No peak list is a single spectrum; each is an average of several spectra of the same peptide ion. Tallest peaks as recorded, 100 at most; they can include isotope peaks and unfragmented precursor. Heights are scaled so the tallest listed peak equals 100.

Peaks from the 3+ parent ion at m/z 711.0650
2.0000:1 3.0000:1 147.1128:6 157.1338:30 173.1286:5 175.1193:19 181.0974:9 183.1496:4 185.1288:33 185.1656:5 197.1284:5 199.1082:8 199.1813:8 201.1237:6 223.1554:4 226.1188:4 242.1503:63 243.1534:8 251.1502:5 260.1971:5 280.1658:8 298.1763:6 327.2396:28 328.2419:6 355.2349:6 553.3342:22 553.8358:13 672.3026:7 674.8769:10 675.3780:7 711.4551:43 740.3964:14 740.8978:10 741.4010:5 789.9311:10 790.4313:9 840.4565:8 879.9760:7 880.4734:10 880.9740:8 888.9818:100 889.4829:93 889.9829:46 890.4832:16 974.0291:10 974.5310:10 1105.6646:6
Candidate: ALGIPTVMGADIQPSVLHRR
How sure: high, 90%
Competing matches: none found
Modified residues: none
Molecular formula: C93H159N29O26S
Monoisotopic mass: 2130.1732 Da
Share of listed intensity explained: 86%
Protein: Phosphoenolpyruvate-dependent phosphotransferase system (ptsP, P37177)
Species: Escherichia coli
Fragment annotation: 175.12: y1, 1105.66: y9, 674.88: y12 2+, 740.40: y13 2+, 789.93: y14 2+, 888.98: y16 2+, 974.03: y18 2+, 185.13: b2, 242.15: b3, 355.23: b4, 553.33: b6, 879.98: y16-H2O 2+, 880.47: y16-NH3 2+, 157.13: a2, 327.24: a4, 173.13: internal-TV-CO, 181.10: internal-PT-H2O, 199.11: internal-PT, 201.12: internal-TV, 223.16: internal-LH-CO, 226.12: internal-QP, 251.15: internal-LH, 280.17: internal-PTV-H2O, 298.18: internal-PTV, 243.15: b3 isotope, 328.24: a4 isotope, 675.38: y12 2+ isotope, 740.90: y13 2+ isotope, 741.40: y13 2+ 2nd isotope, 790.43: y14 2+ isotope, 880.97: y16-NH3 2+ isotope, 889.48: y16 2+ isotope, 889.98: y16 2+ 2nd isotope, 890.48: y16 2+ 3rd isotope, 974.53: y18 2+ isotope

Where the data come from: The origin of the sample is Escherichia coli. Precursors were fragmented using HCD.